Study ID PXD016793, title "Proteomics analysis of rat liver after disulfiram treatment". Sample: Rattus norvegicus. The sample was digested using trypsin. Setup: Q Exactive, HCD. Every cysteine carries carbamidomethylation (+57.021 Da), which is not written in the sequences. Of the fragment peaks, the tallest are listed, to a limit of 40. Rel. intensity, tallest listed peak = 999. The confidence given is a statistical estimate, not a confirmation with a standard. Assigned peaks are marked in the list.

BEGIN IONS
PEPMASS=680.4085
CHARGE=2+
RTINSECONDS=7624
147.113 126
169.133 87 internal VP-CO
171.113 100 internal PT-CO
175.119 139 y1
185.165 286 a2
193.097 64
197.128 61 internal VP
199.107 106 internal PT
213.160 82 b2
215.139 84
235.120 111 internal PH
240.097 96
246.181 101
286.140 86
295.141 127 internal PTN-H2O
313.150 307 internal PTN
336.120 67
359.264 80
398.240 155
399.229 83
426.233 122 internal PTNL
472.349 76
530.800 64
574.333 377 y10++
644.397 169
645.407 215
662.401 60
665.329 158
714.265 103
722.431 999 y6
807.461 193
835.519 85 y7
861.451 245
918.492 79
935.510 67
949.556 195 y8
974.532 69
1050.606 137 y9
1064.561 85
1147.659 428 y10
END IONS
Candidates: {"LVPTNLPHLVTR": 0.99}
Elemental formula: C62H106N18O16
Theoretical neutral mass: 1358.8034 Da
Bond coverage: 6 of 11
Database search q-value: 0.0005
Protein match: Cytochrome P450 2C11 (Cyp2c11, P08683)
Species: Rattus norvegicus
Observed mass: 1358.802 Da
Specificity: one end was not made by the enzyme
Order not shown by the fragments: L1-V2, P7-T11